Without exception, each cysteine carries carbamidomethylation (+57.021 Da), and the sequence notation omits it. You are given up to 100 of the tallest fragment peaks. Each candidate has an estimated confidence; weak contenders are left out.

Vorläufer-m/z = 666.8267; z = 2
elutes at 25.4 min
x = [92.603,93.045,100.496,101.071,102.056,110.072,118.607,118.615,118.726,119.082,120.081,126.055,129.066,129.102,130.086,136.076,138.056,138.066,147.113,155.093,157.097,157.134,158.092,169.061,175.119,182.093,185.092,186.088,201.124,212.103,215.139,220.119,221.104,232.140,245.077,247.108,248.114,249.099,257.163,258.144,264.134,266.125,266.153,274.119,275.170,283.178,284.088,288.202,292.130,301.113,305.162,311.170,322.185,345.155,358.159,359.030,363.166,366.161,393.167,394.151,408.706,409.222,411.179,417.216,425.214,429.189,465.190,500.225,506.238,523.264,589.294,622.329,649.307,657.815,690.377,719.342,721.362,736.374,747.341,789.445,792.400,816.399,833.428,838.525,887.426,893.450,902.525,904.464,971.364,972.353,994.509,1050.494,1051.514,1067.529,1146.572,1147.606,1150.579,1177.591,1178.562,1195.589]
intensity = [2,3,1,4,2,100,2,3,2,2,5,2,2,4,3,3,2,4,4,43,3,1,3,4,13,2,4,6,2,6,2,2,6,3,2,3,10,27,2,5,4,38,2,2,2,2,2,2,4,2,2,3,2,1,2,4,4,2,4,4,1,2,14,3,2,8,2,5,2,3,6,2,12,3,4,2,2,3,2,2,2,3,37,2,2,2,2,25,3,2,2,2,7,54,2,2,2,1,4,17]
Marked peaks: 101.07 is imm. Q, 110.07 is imm. H, 120.08 is imm. F, 136.08 is imm. Y, 158.09 is y1-17, 175.12 is y1, 212.10 is internal-PN, 248.11 is b2-18, 249.10 is b2-17, 264.13 is internal-QY-28, 266.13 is b2, 292.13 is internal-QY, 305.16 is y2-17, 311.17 is internal-PNV, 322.19 is y2, 363.17 is internal-QYA, 408.71 is y7-17^2, 409.22 is y3, 411.18 is b3-18, 417.22 is y7^2, 425.21 is internal-PNVN, 429.19 is b3, 500.23 is b4, 506.24 is b9^2, 523.26 is y4, 589.29 is y10-18^2, 622.33 is y5, 657.82 is p-18^2, 719.34 is y6-17, 736.37 is y6, 816.40 is y7-17, 833.43 is y7, 904.46 is y8, 1050.49 is y9-17, 1067.53 is y9, 1178.56 is y10-17, 1195.59 is y10
Interpretation: HQYAPNVNSFR (firm, 99%)
Molecular formula: C59H85N19O17; Theoretical neutral mass: 1331.6371 Da; Precursor mass error: +1.3 ppm; Explained intensity: 66%; Precursor neutral mass: 1331.639 Da; Order not fixed by the main ion series: none

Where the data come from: Enzymatic digestion was performed using trypsin. The peptide ions were fragmented by HCD.